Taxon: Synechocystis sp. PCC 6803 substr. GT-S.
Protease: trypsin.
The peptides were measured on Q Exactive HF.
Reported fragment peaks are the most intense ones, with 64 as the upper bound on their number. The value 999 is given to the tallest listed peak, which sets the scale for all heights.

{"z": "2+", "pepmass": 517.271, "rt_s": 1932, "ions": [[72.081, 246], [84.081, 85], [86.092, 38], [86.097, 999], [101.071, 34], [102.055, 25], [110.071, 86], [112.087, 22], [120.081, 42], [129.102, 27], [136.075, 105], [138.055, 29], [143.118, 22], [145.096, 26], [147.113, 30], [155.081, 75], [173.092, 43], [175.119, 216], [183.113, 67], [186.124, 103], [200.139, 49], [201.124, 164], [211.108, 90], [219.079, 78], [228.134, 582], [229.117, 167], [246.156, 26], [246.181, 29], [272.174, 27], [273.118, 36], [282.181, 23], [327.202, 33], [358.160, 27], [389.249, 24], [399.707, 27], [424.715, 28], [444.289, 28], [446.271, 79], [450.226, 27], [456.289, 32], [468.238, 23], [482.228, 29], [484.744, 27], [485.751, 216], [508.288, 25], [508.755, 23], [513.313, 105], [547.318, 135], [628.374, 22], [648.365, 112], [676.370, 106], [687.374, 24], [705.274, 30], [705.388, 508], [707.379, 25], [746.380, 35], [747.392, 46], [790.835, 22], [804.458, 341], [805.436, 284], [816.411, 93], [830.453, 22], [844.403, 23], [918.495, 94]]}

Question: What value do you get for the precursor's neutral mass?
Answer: A neutral mass of 1032.527 Da follows from (m/z − 1.00728) × 2.

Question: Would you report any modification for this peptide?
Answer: Negative.

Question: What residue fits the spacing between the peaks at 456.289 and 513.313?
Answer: The gap is 57.024, which matches glycine (G), residue mass 57.021.

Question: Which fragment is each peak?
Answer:
- 72.08: immonium V
- 86.10: immonium L/I
- 102.06: immonium E
- 112.09: immonium R-NH3
- 136.08: immonium Y
- 155.08: GP internal
- 175.12: y1
- 201.12: a2
- 211.11: b2-H2O
- 229.12: b2
- 246.16: y2
- 282.18: PIA internal
- 358.16: b3
- 456.29: y4
- 508.76: prec-NH3(2+)
- 513.31: y5
- 676.37: y6

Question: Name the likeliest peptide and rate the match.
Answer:
* VEEYGPIAR: 99%
Likely interfering peptide: INVGTTGTIR, 2+, precursor 516.30. Ions: b2 228.13, b3 327.20, y3 389.25, y4 446.27, y5 547.32, y6 648.37, y7 705.39, y8 804.46, y9 918.50